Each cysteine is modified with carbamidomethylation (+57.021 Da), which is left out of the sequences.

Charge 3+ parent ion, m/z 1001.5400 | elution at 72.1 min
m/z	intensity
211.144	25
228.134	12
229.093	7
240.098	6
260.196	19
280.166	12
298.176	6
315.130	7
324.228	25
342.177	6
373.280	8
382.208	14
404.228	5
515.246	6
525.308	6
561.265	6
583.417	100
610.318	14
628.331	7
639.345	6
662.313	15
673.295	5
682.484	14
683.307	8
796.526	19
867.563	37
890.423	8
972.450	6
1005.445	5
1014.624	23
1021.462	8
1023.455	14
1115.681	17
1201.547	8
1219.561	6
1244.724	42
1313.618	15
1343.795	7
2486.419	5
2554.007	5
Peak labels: int. PL = 211.144, int. LN = 228.134, int. NN = 229.093, y2 = 260.196, int. PTV-H2O = 280.166, int. PTV = 298.176, int. EQG = 315.130, int. PLI = 324.228, int. LNN = 342.177, y3 = 373.280, int. ANVP = 382.208, b5 = 515.246, y5 = 583.417, b6-H2O = 610.318, b6 = 628.331, int. PTVLNN = 639.345, y6 = 682.484, y7 = 796.526, y8 = 867.563, b8 = 890.423, y9 = 1014.624, b9 = 1021.462, y10 = 1115.681, b11-H2O = 1201.547, b11 = 1219.561, y11 = 1244.724, y12 = 1343.795
Putative IDs:
  TVEQGLFDMPTVLNNVETFANVPLIIK 0.99
Modifications: none; Molecular formula: C137H220N32O41S; Precursor error: +4.9 ppm; From protein: NADH dehydrogenase (Quinone) (Cthe_0429, A3DCI8); Protein positions: 335-361; Species: Acetivibrio thermocellus; Neutral mass: 3001.598 Da; Order taken from the database: T1-G5, F7-D8, P10-T11, V12-N15, P23-L24, I26-K27

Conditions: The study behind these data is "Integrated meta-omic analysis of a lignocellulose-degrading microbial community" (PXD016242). The sample: organism: SEM1b microbial consortium (Ruminiclostridium thermocellum, Coprothermobacter proteolyticus, Methanothermobacter thermautotrophicus and others); material: cells from culture; medium: spruce cellulose medium; time: 13 h. The peptides come from proteins digested with trypsin. The instrument was Q Exactive, and the fragmentation method was HCD.